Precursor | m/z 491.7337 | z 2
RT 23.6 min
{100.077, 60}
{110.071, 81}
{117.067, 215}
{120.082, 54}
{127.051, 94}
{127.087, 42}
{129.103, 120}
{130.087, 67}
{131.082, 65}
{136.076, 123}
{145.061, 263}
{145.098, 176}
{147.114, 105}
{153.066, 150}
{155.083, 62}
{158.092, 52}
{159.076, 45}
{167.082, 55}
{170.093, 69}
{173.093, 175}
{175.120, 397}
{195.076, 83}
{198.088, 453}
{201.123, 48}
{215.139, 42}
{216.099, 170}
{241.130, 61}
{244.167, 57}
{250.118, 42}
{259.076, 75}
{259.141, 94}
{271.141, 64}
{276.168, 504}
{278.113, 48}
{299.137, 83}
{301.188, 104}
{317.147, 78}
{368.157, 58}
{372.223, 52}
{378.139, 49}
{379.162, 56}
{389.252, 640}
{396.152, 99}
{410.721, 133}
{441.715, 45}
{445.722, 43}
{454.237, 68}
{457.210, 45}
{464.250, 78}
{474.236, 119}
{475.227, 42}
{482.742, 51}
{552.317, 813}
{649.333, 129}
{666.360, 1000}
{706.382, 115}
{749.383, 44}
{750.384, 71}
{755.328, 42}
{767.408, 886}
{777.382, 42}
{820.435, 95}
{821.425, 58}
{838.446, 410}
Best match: EM[+15.9949]ELYGPK
Reliability: probable
Other possibilities: none
Molecular formula: C43H67N9O15S; Monoisotopic mass: 981.4477 Da; Bond coverage: 5 of 7; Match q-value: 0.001; From protein: Chromobox protein homolog 8 (CBX8, Q9HC52); Location: 63-70
Interpreted peaks: 129.103 [y1-H2O], 130.087 [y1-NH3], 136.076 [immonium Y], 147.114 [y1], 244.167 [y2], 259.076 [b2-H2O], 301.188 [y3], 378.139 [a3], 464.250 [y4], 706.382 [y6]
Likely co-fragmented peptide: GSATNYITR [z=2] - 145.061 [b2], 175.120 [y1], 216.099 [b3], 276.168 [y2], 317.147 [b4], 389.252 [y3], 552.317 [y4], 666.360 [y5], 767.408 [y6], 838.446 [y7]

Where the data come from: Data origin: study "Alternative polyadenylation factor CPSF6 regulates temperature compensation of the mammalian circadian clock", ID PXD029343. Species: Homo sapiens. Sample conditions: strain: U-2 OS; material: cells. The peptides come from proteins digested with trypsin. MS/MS on Q Exactive HF, fragmentation by HCD.